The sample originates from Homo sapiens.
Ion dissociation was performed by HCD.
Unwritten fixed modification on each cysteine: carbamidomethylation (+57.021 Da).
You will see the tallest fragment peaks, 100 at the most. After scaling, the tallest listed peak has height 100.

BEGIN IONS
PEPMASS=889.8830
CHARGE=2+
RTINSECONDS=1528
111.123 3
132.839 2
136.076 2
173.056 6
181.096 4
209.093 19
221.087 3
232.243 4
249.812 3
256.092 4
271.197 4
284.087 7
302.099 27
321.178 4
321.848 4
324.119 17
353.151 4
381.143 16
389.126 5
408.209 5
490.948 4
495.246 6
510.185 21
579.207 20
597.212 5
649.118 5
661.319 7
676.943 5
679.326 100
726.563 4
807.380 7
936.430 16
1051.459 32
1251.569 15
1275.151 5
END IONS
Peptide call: EPDGESLDEQPSSSSSK (high, 99%)
Modifications: none | Theoretical neutral mass: 1777.7490 Da | Mass error: +1.4 ppm | Protein's organism: Homo sapiens | Observed mass: 1777.751 Da | Stretches of unproven order: E1-E5, S6-L7, P11-S12, S15-K17
Assigned peaks:
m/z 679.326: y7
m/z 1051.459: y10
m/z 302.099: int DGE
m/z 510.185: b5-H2O
m/z 209.093: b2-H2O
m/z 324.119: b3-H2O
m/z 381.143: b4-H2O
m/z 936.430: y9
m/z 1251.569: y12
m/z 284.087: int DGE-H2O
m/z 661.319: y7-H2O
m/z 807.380: y8
m/z 495.246: y5
m/z 173.056: int DG
m/z 597.212: b6-H2O
m/z 408.209: y4
m/z 321.178: y3